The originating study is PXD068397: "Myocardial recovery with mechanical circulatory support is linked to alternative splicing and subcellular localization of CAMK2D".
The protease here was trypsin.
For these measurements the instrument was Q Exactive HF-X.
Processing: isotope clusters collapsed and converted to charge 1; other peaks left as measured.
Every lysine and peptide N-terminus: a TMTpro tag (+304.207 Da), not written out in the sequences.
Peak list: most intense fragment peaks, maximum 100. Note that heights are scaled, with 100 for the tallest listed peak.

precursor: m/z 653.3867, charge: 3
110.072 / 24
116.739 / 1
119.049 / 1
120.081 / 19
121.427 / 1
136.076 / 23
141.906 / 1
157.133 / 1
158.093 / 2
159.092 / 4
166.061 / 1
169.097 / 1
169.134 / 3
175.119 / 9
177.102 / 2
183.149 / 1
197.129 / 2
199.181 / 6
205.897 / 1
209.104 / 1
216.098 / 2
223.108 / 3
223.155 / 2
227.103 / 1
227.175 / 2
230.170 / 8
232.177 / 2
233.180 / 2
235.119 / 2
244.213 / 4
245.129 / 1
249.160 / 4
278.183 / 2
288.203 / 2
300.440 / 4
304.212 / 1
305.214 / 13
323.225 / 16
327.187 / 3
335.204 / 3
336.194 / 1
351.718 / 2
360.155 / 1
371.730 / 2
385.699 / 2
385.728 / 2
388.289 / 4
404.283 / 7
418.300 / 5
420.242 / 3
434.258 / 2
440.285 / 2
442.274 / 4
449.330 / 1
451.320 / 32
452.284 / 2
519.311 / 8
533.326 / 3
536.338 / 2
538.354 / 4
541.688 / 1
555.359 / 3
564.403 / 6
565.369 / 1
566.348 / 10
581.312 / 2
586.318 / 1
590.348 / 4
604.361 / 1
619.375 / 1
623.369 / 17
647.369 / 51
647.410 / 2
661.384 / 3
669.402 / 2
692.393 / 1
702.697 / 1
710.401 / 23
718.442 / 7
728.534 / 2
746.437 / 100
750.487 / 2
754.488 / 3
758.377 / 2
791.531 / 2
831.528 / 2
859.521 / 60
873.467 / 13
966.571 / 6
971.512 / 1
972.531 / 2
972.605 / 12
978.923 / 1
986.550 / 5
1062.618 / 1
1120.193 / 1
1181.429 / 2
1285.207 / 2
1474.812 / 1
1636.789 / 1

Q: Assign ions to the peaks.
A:
  136.076 Imm-Y
  199.181 internal-II-CO
  227.175 internal-II
  305.214 intact tag
  404.283 b1
  451.320 y1
  519.311 b2
  566.348 y2
  619.375 a3
  623.369 y3
  647.369 b3
  692.393 y4-H2O
  710.401 y4
  718.442 a4
  746.437 b4
  831.528 a5
  859.521 b5
  873.467 y5
  972.605 b6
  986.550 y6

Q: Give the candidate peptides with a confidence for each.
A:
  VDQVIILYSGDK, very strong, 99%

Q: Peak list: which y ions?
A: y1, y2, y3, y4, y5 and y6.

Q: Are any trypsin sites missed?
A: It has none.

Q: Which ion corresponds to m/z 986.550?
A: The signal at m/z 986.550 is annotated y6: the last 6 residues (LYSGDK), charge 1+.